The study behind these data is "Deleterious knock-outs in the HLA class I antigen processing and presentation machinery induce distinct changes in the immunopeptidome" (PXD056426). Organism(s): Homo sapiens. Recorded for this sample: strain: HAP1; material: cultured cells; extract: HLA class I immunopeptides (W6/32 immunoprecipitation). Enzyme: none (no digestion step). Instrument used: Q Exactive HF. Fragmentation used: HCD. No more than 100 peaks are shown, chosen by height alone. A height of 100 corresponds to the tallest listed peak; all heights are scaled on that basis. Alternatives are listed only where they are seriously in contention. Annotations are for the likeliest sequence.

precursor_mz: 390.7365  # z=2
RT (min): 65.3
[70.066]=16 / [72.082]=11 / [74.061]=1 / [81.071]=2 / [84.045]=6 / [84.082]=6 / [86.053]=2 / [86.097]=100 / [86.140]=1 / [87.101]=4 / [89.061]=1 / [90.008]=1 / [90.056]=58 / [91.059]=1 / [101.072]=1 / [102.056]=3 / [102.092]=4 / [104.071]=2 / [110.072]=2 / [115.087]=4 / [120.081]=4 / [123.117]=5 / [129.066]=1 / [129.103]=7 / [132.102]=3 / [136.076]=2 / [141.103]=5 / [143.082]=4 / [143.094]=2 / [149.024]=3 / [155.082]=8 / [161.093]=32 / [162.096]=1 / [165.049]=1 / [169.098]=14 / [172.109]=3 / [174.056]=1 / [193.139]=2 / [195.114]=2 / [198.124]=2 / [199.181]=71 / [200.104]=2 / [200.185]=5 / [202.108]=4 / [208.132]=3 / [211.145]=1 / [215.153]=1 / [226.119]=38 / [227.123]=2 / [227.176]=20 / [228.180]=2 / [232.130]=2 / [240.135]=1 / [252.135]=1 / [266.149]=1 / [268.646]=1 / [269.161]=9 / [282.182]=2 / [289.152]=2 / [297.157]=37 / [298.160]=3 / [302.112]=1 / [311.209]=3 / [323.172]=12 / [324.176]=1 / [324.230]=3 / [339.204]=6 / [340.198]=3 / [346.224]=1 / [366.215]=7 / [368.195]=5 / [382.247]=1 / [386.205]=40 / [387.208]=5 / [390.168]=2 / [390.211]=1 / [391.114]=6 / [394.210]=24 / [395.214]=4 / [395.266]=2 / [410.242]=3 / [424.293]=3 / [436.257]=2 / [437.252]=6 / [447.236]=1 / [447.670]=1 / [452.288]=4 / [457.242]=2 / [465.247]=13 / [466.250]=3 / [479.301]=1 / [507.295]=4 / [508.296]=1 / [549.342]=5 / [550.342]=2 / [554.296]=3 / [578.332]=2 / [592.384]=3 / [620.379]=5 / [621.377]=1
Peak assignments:
- y1, 90.06
- y2, 161.09
- y3, 232.13
- y4, 289.15
- y5, 386.21
- y6, 457.24
- y7, 554.30
- b2, 227.18
- b3, 324.23
- b4, 395.27
- b6, 549.34
- b7, 620.38
- y2-H2O, 143.08
- a2, 199.18
- a7, 592.38
- GA-CO internal, 101.07
- GA internal, 129.07
- PA-CO internal, 141.10
- PG internal, 155.08
- PA internal, 169.10
- GAA internal, 200.10
- LP internal, 211.15
- APG internal, 226.12
- PAP internal, 266.15
- LPA internal, 282.18
- APGA internal, 297.16
- PAPG internal, 323.17
- PAPGA internal, 394.21
- PAPGAA internal, 465.25
- imm. P, 70.07
- imm. L/I, 86.10
- imm. L/I iso1, 87.10
- y1 iso1, 91.06
- y2 iso1, 162.10
- a2 iso1, 200.19
- APG internal iso1, 227.12
- b2 iso1, 228.18
- APGA internal iso1, 298.16
- PAPG internal iso1, 324.18
- y5 iso1, 387.21
- PAPGA internal iso1, 395.21
- PAPGAA internal iso1, 466.25
- b6 iso1, 550.34
- b7 iso1, 621.38
Possible identities:
#1 LLPAPGAAA (99%)
Precursor mass error: +5.5 ppm | Share of listed intensity explained: 77% | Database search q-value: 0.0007 | From protein: Tyrosine-protein kinase RYK (RYK, P34925) | Protein positions: 38-46 | Order taken from the database: none